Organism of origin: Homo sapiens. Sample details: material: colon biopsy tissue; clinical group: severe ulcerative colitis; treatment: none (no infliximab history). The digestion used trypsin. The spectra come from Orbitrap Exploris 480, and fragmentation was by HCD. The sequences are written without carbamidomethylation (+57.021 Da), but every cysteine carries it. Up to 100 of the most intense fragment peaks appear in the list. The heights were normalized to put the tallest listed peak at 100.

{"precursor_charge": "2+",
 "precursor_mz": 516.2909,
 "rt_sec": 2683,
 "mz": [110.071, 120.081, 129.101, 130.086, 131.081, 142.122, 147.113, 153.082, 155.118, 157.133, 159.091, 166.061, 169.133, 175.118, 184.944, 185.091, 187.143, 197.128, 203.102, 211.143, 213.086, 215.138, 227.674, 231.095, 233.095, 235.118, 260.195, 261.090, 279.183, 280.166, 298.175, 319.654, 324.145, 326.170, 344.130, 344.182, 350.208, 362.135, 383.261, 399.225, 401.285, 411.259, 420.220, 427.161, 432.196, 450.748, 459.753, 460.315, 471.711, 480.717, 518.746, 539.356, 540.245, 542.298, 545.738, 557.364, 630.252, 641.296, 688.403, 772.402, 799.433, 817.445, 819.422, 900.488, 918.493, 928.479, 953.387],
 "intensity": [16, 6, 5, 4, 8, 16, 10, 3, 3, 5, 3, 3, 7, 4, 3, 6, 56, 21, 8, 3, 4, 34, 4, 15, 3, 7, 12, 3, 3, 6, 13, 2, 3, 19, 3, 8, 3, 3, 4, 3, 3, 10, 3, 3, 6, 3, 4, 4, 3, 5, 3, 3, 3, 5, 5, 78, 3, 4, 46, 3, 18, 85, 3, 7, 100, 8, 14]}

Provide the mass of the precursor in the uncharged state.
1030.567 Da; that is (m/z − 1.00728) times 2.

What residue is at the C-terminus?
That is lysine (K).

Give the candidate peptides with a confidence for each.
ITEMPSIIK, 99%

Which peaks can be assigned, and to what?
ion	m/z
y8	918.493
y7	817.445
y5	557.364
a2	187.143
y6	688.403
b2	215.138
b2-H2O	197.128
b3-H2O	326.170
y7-H2O	799.433
int TE	231.095
int PSI	298.175
y2	260.195
int PSII	411.259
y1	147.113
b3	344.182
int TE-CO	203.102
y8-H2O	900.488
int PS	185.091
int PSI-H2O	280.166
y1-H2O	129.101
b6-H2O	641.296
int TE-H2O	213.086
y4	460.315
y8++	459.753
y1-NH3	130.086
b7	772.402
int EM-CO	233.095
y5-H2O	539.356
y8-H2O++	450.748
int TEM	362.135
int EM	261.090
y5++	279.183

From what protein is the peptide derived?
DnaJ homolog subfamily C member 13 (DNAJC13, O75165), residues 1494 to 1502.

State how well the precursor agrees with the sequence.
Since the calculated m/z is 516.2939, the error works out to -5.8 ppm.

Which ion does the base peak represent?
The ion at m/z 918.493 is y8, corresponding to the last 8 residues (TEMPSIIK), charge 1+.

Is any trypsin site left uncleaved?
It has none.